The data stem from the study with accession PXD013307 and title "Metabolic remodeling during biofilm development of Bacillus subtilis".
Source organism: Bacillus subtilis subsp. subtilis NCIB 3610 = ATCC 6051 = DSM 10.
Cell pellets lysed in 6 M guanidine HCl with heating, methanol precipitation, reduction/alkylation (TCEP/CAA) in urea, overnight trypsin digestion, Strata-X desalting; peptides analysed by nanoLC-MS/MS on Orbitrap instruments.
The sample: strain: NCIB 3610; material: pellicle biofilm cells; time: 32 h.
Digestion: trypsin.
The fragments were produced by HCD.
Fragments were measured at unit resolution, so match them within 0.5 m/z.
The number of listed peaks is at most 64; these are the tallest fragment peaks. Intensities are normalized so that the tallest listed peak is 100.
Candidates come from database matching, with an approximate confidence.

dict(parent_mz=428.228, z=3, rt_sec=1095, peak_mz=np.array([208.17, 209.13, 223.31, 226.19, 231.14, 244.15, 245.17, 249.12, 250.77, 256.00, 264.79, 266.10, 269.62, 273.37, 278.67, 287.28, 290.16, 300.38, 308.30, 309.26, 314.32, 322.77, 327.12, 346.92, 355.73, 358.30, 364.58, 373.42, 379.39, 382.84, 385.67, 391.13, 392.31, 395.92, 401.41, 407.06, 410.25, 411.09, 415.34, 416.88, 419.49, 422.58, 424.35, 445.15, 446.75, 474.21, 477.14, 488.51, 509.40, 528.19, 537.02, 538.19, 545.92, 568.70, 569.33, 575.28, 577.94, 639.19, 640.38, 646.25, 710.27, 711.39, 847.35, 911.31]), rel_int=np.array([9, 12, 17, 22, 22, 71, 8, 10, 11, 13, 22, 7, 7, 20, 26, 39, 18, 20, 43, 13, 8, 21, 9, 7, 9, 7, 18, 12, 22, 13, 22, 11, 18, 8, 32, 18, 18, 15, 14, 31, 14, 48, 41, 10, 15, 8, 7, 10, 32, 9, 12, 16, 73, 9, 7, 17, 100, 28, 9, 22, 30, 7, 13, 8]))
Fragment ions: {"y2 +PK": 244.15, "y3 +M(+15.99)": 391.13, "y4 +F": 538.19, "y4 2+": 269.62, "y5 +T": 639.19, "y6 +A": 710.27, "y6 2+": 355.73, "y7 +H": 847.35, "y7 2+": 424.35, "y9 2+ +GL": 509.40, "y10 2+ +H": 577.94, "b2 +KH": 266.10, "b5 2+ +GLH": 287.28, "b6 2+ +A": 322.77, "b7 2+ +T": 373.42, "b8 2+ +F": 446.75, "b2-NH3 or b7 3+": 249.12, "b10 2+ or y10-H2O 2+": 568.70, "prec-H2O 3+": 422.58, "y5 isotope": 640.38, "y6 isotope": 711.39}
Best candidate: KHGLHATFM(+15.99)PK
Estimated confidence: near certain, 99%
Not ruled out: none
Modified residues: oxidation on M9
Theoretical neutral mass: 1281.6652 Da
Taxon: Bacillus subtilis
Order taken from the database: G3-L4, P10-K11